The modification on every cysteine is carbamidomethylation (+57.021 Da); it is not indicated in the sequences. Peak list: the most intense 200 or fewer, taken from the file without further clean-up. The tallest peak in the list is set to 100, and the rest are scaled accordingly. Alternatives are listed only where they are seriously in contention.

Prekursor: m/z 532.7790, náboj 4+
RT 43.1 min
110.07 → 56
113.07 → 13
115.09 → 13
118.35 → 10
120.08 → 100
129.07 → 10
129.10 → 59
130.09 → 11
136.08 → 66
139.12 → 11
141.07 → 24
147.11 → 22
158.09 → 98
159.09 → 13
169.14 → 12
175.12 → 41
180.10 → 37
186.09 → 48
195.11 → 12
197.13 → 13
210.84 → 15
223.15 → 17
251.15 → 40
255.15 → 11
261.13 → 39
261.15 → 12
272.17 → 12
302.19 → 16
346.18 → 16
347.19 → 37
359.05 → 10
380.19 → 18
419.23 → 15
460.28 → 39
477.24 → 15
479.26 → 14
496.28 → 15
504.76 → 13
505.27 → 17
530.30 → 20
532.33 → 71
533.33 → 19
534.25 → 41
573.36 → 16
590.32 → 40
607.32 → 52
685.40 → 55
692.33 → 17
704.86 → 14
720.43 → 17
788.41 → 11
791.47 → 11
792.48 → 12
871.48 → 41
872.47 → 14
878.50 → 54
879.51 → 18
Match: HLEVQIVGDEHGNAVALNGR [99%]
Mods: none | Chemical formula: C90H146N30O30 | Share of listed intensity explained: 27% | Backbone bonds with an ion: 9 of 19 | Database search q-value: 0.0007 | Protein: Acetyl-coa carboxylase (ACC1, B7G7S4) | Position in protein: 332-351 | Organism: Phaeodactylum tricornutum | Residues the ladder does not order: H1-L2, V7-H11, G12-V15, A16-L17, N18-G19
Matched peaks: 110.07 is immonium H, 158.09 is y1-NH3, 175.12 is y1, 223.15 is a2, 251.15 is b2, 346.18 is y3, 380.19 is b3, 479.26 is b4, 530.30 is y5, 607.32 is b5, 704.86 is y14++, 871.48 is y9

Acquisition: Source species: Phaeodactylum tricornutum. The sample: strain: Pt1 CCMP2561; material: cells; time: 7 days. Proteolysis: trypsin. Peptides were fragmented with HCD and the spectra were recorded on Q Exactive HF.